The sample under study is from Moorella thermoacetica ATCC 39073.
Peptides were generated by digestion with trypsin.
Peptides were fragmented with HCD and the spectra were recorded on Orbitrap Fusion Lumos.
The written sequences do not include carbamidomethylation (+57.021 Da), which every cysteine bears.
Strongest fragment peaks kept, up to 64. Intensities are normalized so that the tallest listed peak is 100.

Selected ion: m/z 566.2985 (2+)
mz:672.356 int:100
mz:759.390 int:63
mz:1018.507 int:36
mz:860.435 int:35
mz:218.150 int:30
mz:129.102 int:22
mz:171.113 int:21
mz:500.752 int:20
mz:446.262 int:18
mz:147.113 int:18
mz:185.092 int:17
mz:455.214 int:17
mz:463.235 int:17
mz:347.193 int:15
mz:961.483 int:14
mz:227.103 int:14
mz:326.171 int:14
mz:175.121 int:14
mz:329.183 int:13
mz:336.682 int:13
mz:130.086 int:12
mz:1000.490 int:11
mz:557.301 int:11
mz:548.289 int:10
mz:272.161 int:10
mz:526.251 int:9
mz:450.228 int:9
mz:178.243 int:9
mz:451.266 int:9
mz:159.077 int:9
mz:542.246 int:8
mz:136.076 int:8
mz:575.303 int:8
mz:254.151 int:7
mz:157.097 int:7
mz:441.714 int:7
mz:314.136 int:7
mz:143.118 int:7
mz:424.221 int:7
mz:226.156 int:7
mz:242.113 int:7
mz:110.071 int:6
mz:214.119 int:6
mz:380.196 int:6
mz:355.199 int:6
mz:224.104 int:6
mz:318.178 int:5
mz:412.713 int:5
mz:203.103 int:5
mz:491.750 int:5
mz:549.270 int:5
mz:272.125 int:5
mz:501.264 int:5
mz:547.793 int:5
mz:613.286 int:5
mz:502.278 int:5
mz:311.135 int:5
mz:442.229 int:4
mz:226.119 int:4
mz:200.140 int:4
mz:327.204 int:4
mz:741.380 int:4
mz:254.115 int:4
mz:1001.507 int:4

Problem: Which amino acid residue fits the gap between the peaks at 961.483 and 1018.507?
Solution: The observed gap, 57.024, agrees with the residue mass of glycine (G), 57.021.

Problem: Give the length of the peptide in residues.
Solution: Peptide length = 11 residues.

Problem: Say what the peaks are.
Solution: {"147.113": "y_1", "218.150": "y_2", "347.193": "y_3", "446.262": "y_4", "575.303": "y_5", "672.356": "y_6", "336.682": "y_6^2+", "759.390": "y_7", "380.196": "y_7^2+", "860.435": "y_8", "961.483": "y_9", "1018.507": "y_10", "171.113": "b_2", "272.161": "b_3", "129.102": "y_1-H2O", "130.086": "y_1-NH3", "200.140": "y_2-H2O", "329.183": "y_3-H2O", "741.380": "y_7-H2O", "1000.490": "y_10-H2O", "500.752": "y_10-H2O^2+", "254.151": "b_3-H2O", "355.199": "b_4-H2O", "442.229": "b_5-H2O", "143.118": "a_2", "157.097": "internal SP-CO", "159.077": "internal GT", "185.092": "internal SP", "203.103": "internal TT", "227.103": "internal PE", "314.136": "internal SPE", "326.171": "internal PEV", "455.214": "internal PEVE", "526.251": "internal PEVEA"}

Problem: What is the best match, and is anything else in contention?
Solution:
- LGTTSPEVEAK: 99%